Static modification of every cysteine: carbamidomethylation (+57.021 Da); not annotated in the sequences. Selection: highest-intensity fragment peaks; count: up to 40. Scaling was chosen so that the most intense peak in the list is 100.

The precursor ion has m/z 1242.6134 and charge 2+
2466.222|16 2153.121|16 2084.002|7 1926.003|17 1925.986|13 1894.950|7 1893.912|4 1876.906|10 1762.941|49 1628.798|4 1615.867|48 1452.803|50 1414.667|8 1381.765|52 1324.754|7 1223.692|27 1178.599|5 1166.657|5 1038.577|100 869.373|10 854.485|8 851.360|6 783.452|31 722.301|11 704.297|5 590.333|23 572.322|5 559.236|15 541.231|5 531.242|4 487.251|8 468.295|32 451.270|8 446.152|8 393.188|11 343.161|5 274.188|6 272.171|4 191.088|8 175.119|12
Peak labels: 175.119 [y1+]; 274.188 [y2+]; 468.295 [y4+]; 783.452 [y7+]; 854.485 [y8+]; 1038.577 [y10+]; 1223.692 [y12+]; 1324.754 [y13+]; 1381.765 [y14+]; 1452.803 [y15+]; 1615.867 [y16+]; 1762.941 [y17+]; 1925.986 [y18+]; 2153.121 [y21+]; 446.152 [b5+]; 559.236 [b6+]; 722.301 [b7+]; 869.373 [b8+]; 451.270 [y4-NH3+]; 541.231 [b6-H2O+]; 704.297 [b7-H2O+]; 851.360 [b8-H2O+]; 531.242 [a6+]; 343.161 [int. DGGL]
Top hit: DTDGGLYFYAGTGKPSAPFAPPVR
Confidence: 0.99
Other contenders: -
Calculated mass: 2483.2121 Da
Bond coverage: 15 of 23
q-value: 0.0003
Protein match: VCBS repeat-containing protein (SRIMR7_05710, A0ABY3YUD6)
Organism: Streptomyces rimosus
Observed mass: 2483.212 Da

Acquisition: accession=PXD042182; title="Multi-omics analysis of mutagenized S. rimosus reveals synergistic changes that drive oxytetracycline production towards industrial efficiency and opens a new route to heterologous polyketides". The sample analysed here came from Streptomyces rimosus subsp. rimosus. The sample: material: cells. The protease here was trypsin. Acquisition instrument: Q Exactive HF. These are deconvoluted peaks, so an ion of higher charge, the precursor included, can appear at its 1+ m/z.